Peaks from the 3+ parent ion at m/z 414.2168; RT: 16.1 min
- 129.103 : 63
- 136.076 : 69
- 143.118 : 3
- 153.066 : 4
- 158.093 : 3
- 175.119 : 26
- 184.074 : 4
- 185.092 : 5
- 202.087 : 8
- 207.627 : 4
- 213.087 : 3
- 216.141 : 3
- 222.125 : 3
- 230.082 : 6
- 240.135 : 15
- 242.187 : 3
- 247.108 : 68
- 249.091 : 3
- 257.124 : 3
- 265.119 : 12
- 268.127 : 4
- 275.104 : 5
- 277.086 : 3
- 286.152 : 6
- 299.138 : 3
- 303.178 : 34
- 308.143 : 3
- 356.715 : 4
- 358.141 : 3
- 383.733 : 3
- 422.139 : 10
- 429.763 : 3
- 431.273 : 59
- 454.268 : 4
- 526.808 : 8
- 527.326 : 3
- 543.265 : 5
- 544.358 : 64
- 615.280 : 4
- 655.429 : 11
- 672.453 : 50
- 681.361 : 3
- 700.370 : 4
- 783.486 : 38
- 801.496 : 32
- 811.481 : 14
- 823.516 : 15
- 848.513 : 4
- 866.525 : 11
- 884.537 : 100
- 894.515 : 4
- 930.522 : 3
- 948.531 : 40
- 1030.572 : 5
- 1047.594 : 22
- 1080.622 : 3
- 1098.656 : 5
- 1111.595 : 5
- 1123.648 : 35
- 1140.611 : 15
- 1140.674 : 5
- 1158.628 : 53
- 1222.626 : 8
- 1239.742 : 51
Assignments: y1 +R at 175.119, y2 +Q at 303.178, y3 +K at 431.273, y3²⁺ at 216.141, y4 +I at 544.358, y5 +K at 672.453, y6 +E at 801.496, y7 +M[+15.9949] at 948.531, y8 +Y at 1111.595, y1-NH3 at 158.093, y2-NH3 at 286.152, y3-NH3²⁺ at 207.627, y4-NH3 at 527.326, y5-NH3 at 655.429, y6-H2O at 783.486, y7-CH4SO at 884.537, y7-H2O at 930.522, y8-CH4SO at 1047.594, b2-H2O at 275.104, b3-H2O at 422.139, a2 at 265.119, internal KI at 242.187, internal M[+15.9949]E-CO at 249.091, internal M[+15.9949]E at 277.086, imm. Y at 136.076
Peptide: EYM[+15.9949]EKIKQR (0.99)
PTMs: oxidation on M3; Molecular formula: C53H89N15O17S; Error: +0.3 ppm; Share of listed intensity explained: 57%; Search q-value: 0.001; Protein: Histone deacetylase 2 (HDAC2, Q92769); Protein's organism: Homo sapiens; Residues the ladder does not order: none

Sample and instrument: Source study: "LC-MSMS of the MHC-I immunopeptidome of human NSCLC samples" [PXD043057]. The sample under study is from Homo sapiens. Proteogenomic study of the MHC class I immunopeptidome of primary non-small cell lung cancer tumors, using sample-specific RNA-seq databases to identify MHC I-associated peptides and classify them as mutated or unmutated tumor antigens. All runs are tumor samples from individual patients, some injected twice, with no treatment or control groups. Conditions of this sample: material: lung tumor tissue; clinical group: non-small cell lung carcinoma; extract: MHC class I immunoprecipitation (W6/32), eluted peptides. A protease was not used on the sample before the peptides were measured. Instrument: orbitrap.